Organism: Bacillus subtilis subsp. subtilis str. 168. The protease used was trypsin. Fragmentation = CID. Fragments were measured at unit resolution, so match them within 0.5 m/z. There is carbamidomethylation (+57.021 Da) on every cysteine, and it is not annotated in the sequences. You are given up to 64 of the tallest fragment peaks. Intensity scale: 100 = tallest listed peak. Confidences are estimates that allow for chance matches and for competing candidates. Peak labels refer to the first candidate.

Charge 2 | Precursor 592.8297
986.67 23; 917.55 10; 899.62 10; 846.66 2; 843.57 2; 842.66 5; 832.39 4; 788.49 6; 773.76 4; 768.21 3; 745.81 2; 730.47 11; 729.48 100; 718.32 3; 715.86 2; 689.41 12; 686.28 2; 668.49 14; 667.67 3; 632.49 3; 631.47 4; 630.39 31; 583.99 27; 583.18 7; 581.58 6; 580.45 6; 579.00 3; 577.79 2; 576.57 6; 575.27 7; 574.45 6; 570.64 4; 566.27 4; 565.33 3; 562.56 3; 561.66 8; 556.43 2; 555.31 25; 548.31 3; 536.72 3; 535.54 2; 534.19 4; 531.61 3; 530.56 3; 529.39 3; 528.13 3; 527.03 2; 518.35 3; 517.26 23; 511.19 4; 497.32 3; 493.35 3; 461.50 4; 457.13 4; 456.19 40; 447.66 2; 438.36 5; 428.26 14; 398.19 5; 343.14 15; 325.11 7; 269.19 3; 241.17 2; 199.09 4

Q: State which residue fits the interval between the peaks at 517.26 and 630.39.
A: Delta = 113.13; match: leucine or isoleucine (L/I) (residue mass 113.08).

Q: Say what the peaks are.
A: y7+ at 729.48; b5+ at 456.19; y6+ at 630.39; prec-H2O++ at 583.99; b6+ at 555.31; y10+ at 986.67; y5+ at 517.26; b4+ at 343.14; b7+ at 668.49; a5+ at 428.26; y7+ iso1 at 730.47; y9+ at 899.62; b4-H2O+ at 325.11; b5-H2O+ at 438.36; y8+ at 842.66; b5+ iso1 at 457.13; y6+ iso1 at 631.47; b2+ at 199.09; y5+ iso1 at 518.35; y8+ iso1 at 843.57; b6+ iso1 at 556.43

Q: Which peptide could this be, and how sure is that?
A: (+26.02)-TASGIVLPDSAK (confidence 90%)